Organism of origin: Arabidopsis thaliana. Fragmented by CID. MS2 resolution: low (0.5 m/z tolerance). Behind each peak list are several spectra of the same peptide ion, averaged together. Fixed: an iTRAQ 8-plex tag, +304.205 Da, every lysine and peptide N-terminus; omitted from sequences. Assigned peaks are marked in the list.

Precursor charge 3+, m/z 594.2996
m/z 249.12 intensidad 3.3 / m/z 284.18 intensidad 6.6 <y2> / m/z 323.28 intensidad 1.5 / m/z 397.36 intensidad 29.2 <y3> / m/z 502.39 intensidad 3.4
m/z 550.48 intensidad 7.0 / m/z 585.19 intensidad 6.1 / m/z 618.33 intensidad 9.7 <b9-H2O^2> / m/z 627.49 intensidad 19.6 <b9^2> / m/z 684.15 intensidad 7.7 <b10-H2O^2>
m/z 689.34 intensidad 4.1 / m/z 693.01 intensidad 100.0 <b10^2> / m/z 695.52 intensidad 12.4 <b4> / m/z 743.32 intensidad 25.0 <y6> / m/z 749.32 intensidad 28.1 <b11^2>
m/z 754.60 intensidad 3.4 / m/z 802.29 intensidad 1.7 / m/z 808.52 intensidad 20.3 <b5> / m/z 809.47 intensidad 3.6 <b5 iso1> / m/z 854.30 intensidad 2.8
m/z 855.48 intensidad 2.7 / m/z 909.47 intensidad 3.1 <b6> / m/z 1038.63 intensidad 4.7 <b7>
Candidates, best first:
#1 FDAGLTESQMIQH (99%)
PTMs: only the fixed ones | Chemical formula: C70[13C]7H121N20[15N]O25S | Backbone bonds with an ion: 7 of 12 | Organism: Arabidopsis thaliana | Residues the ladder does not order: F1-G4, S8-Q9, Q12-H13